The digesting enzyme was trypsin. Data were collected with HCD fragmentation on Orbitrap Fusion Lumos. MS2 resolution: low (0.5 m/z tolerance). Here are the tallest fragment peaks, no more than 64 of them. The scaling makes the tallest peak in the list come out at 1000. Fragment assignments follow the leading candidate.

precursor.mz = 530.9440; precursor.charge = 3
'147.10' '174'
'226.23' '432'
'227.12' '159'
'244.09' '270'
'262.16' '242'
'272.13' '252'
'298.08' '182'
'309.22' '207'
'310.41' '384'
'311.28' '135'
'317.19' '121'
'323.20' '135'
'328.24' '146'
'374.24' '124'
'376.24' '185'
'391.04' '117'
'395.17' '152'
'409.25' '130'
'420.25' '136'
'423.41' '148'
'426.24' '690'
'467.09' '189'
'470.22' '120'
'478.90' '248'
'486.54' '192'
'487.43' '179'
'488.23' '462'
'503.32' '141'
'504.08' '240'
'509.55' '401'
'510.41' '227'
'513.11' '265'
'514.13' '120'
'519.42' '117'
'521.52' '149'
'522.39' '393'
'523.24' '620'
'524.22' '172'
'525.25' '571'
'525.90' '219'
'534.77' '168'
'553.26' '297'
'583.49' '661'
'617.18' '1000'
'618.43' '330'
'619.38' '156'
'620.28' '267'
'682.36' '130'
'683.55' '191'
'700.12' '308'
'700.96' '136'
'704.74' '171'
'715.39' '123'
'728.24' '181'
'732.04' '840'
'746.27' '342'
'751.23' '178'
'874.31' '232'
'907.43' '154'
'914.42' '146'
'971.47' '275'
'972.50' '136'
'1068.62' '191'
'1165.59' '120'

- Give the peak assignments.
  147.10: y1, 226.23: b2 or y2-H2O, 244.09: y2, 262.16: b5(2+), 309.22: y5(2+), 391.04: y3, 423.41: b8(2+), 426.24: b4, 478.90: b9-H2O(2+), 486.54: y8(2+), 488.23: b9(2+) or y13(3+), 523.24: b5, 524.22: b5+i, 525.25: precursor-H2O(3+), 534.77: y9(2+), 583.49: y10(2+), 617.18: y5, 620.28: b6, 683.55: y12(2+), 728.24: y6-H2O, 732.04: y13(2+), 746.27: y6, 874.31: y7, 971.47: y8, 972.50: y8+i, 1068.62: y9, 1165.59: y10

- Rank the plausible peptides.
  * KPEAPPPKEPEM[Oxidation]PK - 0.99

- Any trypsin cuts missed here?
  Count: 1. Location: after K8.

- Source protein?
  Isoform 12 of Titin (TTN, Q8WZ42-12), residues 13291 to 13304.

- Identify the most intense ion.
  The peak at m/z 617.18 comes from y5, that is, the last 5 residues (PEMPK), charge 1+.